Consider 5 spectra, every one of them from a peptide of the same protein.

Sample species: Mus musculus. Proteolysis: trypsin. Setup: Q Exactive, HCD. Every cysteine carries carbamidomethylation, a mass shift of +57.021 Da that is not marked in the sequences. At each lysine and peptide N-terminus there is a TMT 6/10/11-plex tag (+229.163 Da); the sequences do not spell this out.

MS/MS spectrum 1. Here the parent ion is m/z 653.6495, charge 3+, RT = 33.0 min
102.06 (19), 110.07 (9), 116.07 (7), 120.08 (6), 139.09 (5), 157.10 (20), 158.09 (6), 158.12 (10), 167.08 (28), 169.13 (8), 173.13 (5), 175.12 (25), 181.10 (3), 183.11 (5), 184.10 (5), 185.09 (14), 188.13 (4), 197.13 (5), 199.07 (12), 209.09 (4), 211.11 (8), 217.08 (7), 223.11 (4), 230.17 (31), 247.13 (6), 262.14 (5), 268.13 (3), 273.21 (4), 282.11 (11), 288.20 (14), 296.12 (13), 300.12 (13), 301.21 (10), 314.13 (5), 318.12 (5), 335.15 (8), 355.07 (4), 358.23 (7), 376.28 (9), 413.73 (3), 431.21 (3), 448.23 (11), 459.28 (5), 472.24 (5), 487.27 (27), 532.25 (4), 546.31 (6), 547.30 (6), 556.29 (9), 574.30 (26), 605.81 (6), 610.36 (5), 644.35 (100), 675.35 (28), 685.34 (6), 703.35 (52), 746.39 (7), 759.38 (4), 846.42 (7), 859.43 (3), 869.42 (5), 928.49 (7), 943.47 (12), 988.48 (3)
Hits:
1. AGESEPSEPSDPVLCR | 0.99
Fragment matches: 644.35 is y5, 703.35 is b5, 230.17 is whole tag, 675.35 is a5, 167.08 is PS-H2O internal, 487.27 is b3, 574.30 is b4, 175.12 is y1, 157.10 is PS-CO internal, 102.06 is imm(E), 185.09 is PS internal, 300.12 is PSD internal, 296.12 is SEP-H2O internal, 943.47 is y8, 199.07 is ES-H2O internal, 282.11 is PSD-H2O internal, 448.23 is y3, 301.21 is b1, 556.29 is b4-H2O, 335.15 is y2, 169.13 is PV-CO internal, 846.42 is y7, 217.08 is ES internal, 358.23 is b2, 158.09 is y1-NH3, 547.30 is y4, 685.34 is b5-H2O, 546.31 is a4, 197.13 is PV internal, 318.12 is y2-NH3, 314.13 is SEP internal, 869.42 is b7-H2O, 472.24 is y8++, 459.28 is a3, 759.38 is y6, 273.21 is a1, 431.21 is y3-NH3

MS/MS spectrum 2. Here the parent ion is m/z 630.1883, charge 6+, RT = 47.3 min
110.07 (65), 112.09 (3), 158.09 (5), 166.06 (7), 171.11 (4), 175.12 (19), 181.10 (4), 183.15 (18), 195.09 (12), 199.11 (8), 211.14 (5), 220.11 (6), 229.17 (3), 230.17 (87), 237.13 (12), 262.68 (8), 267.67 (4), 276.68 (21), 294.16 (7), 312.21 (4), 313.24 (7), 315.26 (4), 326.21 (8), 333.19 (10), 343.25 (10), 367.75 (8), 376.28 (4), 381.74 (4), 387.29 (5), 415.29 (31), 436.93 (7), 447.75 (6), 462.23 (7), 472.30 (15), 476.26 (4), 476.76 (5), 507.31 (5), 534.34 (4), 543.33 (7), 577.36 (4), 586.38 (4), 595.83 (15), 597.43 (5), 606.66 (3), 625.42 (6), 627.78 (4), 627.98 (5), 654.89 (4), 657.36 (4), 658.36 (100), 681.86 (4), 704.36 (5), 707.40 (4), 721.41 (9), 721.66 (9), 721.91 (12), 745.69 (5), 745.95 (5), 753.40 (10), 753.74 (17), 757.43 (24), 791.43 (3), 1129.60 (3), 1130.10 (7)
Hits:
1. LEADVHGKPLPTIEWLRGDKEIEESAR | 0.99
Fragment matches: 658.36 is b4, 230.17 is whole tag, 110.07 is imm(H), 415.29 is GK internal, 757.43 is b5, 175.12 is y1, 183.15 is PL-CO internal, 753.74 is y17+++ isotope, 595.83 is y8++, 472.30 is b2, 237.13 is VH internal, 195.09 is HG internal, 753.40 is y17+++, 333.19 is y3, 343.25 is b1, 199.11 is PT internal, 543.33 is b3, 294.16 is VHG internal, 436.93 is b8+++, 462.23 is y4, 1130.10 is y17++ isotope, 625.42 is GKPL internal, 447.75 is b6++, 211.14 is PL internal, 387.29 is GK-CO internal, 158.09 is y1-NH3, 704.36 is y6, 181.10 is PT-H2O internal, 681.86 is y10++, 315.26 is a1, 654.89 is b8++, 476.26 is b7++, 171.11 is PT-CO internal, 606.66 is y13+++, 1129.60 is y17++, 112.09 is imm(R-NH3)

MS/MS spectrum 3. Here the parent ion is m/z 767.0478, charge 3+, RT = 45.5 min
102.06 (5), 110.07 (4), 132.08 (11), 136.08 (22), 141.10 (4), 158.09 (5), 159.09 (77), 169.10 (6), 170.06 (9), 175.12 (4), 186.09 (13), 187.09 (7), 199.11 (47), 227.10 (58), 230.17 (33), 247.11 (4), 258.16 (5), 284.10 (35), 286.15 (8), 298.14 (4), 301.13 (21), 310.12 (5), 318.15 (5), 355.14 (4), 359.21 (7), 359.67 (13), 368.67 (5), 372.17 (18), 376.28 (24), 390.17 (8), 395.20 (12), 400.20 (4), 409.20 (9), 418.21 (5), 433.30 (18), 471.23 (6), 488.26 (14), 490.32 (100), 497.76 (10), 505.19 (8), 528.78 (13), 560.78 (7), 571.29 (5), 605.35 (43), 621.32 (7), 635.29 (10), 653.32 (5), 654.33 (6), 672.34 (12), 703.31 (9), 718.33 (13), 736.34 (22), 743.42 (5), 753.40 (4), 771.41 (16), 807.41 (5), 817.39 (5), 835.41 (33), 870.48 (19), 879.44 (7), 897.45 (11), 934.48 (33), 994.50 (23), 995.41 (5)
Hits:
1. EEM[+15.9949]TVVWNAPEYDGGK | 0.99
Fragment matches: 490.32 is y3, 159.09 is imm(W), 227.10 is PE internal, 199.11 is PE-CO internal, 605.35 is y4, 934.48 is b6, 230.17 is whole tag, 835.41 is b5, 376.28 is y1, 994.50 is y7, 136.08 is imm(Y), 736.34 is b4, 301.13 is WN internal, 870.48 is b6-CH4SO, 433.30 is y2, 372.17 is WNA internal, 771.41 is b5-CH4SO, 488.26 is b2, 718.33 is b4-H2O, 186.09 is NA internal, 672.34 is b4-CH4SO, 897.45 is y6, 635.29 is b3, 497.76 is y7++, 286.15 is VW internal, 390.17 is PEY internal, 505.19 is PEYD internal, 359.21 is b1, 879.44 is y6-H2O, 471.23 is VWNA internal, 169.10 is AP internal, 817.39 is b5-H2O, 258.16 is VW-CO internal, 102.06 is imm(E), 158.09 is NA-CO internal, 571.29 is b3-CH4SO, 807.41 is a5, 400.20 is VWN internal, 141.10 is AP-CO internal, 298.14 is APE internal

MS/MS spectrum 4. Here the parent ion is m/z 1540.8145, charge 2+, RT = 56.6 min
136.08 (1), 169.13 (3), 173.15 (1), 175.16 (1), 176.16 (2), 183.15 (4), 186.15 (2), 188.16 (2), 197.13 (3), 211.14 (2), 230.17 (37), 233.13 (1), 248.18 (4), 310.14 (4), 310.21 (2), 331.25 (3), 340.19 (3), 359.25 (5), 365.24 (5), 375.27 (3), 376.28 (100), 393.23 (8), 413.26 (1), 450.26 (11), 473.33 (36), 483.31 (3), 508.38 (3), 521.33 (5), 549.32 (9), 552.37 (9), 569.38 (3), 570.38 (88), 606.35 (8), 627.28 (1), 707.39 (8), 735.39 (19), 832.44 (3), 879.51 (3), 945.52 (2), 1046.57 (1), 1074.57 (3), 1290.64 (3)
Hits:
1. YGVGEPLESEPVLAVDPYGPPDPPK | 0.99
Fragment matches: 376.28 is y1, 570.38 is y3, 230.17 is whole tag, 473.33 is y2, 735.39 is b5, 450.26 is b2, 552.37 is y3-H2O, 549.32 is b3, 606.35 is b4, 393.23 is b1, 707.39 is a5, 521.33 is a3, 359.25 is y1-NH3, 365.24 is a1, 310.14 is PPD internal, 183.15 is PL-CO internal, 197.13 is PV internal, 1074.57 is b8, 879.51 is y6, 340.19 is EPL internal, 1290.64 is b10, 169.13 is PV-CO internal, 832.44 is b6, 211.14 is PL internal, 310.21 is PVL internal, 945.52 is b7, 136.08 is imm(Y), 1046.57 is a8, 627.28 is PYGPPD internal

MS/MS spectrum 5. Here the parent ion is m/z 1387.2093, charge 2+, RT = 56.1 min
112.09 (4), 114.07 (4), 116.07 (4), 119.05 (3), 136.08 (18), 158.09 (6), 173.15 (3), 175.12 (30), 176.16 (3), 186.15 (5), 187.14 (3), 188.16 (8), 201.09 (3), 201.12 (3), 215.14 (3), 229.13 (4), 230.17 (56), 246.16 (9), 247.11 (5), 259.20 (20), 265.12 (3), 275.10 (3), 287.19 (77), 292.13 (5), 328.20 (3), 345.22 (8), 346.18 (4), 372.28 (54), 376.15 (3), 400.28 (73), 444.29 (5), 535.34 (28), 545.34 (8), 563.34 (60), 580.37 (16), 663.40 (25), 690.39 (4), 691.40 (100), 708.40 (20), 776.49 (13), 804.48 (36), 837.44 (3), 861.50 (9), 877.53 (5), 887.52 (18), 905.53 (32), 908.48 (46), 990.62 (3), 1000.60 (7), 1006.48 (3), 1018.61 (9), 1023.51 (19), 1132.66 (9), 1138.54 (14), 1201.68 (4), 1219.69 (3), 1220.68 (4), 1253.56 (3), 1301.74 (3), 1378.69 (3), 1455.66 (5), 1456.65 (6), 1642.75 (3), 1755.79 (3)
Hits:
1. GLYQLTINSVTTDDDAEYTVVAR | 0.99
Fragment matches: 691.40 is b4, 287.19 is b1, 400.28 is b2, 563.34 is b3, 230.17 is whole tag, 372.28 is a2, 908.48 is y8, 804.48 is b5, 905.53 is b6, 175.12 is y1, 535.34 is a3, 663.40 is a4, 708.40 is y6, 259.20 is a1, 1023.51 is y9, 136.08 is imm(Y), 887.52 is b6-H2O, 1138.54 is y10, 776.49 is a5, 1132.66 is b8, 246.16 is y2, 1018.61 is b7, 345.22 is y3, 545.34 is y5, 1000.60 is b7-H2O, 158.09 is y1-NH3, 1456.65 is y13 isotope, 1455.66 is y13, 292.13 is YQ internal, 877.53 is a6, 247.11 is YT-H2O internal, 444.29 is y4, 112.09 is imm(R-NH3), 229.13 is y2-NH3, 690.39 is y6-H2O, 1220.68 is b9 isotope, 1201.68 is b9-H2O, 1755.79 is y16, 265.12 is YT internal, 1219.69 is b9, 201.12 is VT internal, 201.09 is AE internal, 837.44 is y7, 1006.48 is y9-NH3, 990.62 is a7, 1253.56 is y11, 215.14 is LT internal, 328.20 is y3-NH3, 1378.69 is precursor-NH3++, 187.14 is LT-CO internal

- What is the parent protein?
  Titin (Ttn, A2ASS6).